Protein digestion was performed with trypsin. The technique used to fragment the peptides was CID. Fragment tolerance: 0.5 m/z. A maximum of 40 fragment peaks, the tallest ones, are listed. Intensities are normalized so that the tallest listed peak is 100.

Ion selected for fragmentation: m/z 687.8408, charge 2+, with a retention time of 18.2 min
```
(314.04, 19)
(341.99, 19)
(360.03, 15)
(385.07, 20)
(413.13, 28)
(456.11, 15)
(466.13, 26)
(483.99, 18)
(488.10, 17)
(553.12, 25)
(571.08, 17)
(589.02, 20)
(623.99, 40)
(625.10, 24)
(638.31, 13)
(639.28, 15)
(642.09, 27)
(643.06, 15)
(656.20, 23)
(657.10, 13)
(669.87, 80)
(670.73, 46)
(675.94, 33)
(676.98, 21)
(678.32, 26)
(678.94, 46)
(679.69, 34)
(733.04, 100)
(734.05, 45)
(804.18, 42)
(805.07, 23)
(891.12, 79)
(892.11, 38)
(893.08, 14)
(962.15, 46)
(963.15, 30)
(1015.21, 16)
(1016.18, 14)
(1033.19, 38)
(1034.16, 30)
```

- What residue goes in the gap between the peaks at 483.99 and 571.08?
  Gap 87.09: serine (S), residue mass 87.03.

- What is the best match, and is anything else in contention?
  AGGGVAASAGSTQANR
ID confidence: very high, 99%

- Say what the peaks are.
    341.99 b5
  360.03 y3
  483.99 b7
  488.10 y4
  571.08 b8
  589.02 y5
  623.99 b9-H2O or y14 2+
  642.09 b9
  643.06 b9 isotope
  675.94 y6
  678.94 parent-H2O 2+
  733.04 y7
  734.05 y7 isotope
  804.18 y8
  805.07 y8 isotope
  891.12 y9
  892.11 y9 isotope
  962.15 y10
  963.15 y10 isotope
  1015.21 b13
  1033.19 y11
  1034.16 y11 isotope